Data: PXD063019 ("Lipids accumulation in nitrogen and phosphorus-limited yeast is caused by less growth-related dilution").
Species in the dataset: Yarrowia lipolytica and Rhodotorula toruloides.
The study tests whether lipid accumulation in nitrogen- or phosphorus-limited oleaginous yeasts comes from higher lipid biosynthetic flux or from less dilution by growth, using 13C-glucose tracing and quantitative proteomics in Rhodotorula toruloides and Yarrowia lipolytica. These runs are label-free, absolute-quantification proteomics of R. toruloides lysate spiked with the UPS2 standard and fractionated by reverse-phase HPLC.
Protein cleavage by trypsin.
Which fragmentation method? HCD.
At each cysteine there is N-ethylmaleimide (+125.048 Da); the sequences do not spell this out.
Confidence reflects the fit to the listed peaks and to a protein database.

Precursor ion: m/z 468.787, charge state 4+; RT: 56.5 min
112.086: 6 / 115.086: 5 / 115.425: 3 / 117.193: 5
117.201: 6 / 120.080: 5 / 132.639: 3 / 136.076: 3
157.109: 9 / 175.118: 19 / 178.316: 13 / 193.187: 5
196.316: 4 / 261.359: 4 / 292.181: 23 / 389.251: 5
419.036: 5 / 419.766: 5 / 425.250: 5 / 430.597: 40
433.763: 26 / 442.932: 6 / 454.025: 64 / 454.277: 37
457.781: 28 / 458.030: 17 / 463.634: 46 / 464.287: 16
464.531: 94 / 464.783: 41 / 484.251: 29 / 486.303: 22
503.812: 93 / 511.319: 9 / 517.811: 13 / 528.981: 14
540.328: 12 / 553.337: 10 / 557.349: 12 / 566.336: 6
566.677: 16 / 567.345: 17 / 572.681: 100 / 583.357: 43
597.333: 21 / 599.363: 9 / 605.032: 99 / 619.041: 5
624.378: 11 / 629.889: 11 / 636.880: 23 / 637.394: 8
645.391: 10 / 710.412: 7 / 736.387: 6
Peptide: RPTELLRPAVRPPTIR [near certain]
PTMs: none
Calculated mass: 1871.1217 Da
Precursor neutral mass: 1871.119 Da
Residues the ladder does not order: T3-E4, P8-A9
Ions assigned: 175.118: y1 | 389.251: y3 | 486.303: y4 | 583.357: y5 | 292.181: y5++ | 419.766: y7++ | 503.812: y9++ | 463.634: y12+++ | 540.328: y14+++ | 572.681: y15+++ | 484.251: b4 | 597.333: b5 | 710.412: b6 | 433.763: b7++ | 517.811: b9++ | 567.345: b10++ | 645.391: b11++ | 430.597: b11+++ | 528.981: b14+++ | 566.677: b15+++ | 157.109: y1-H2O | 566.336: y5-NH3 | 629.889: y11-NH3++ | 425.250: b7-NH3++ | 636.880: b11-NH3++ | 464.287: precursor-H2O++++ | 464.531: precursor-NH3++++ | 112.086: immonium R-NH3 | 464.783: precursor-NH3++++ M+1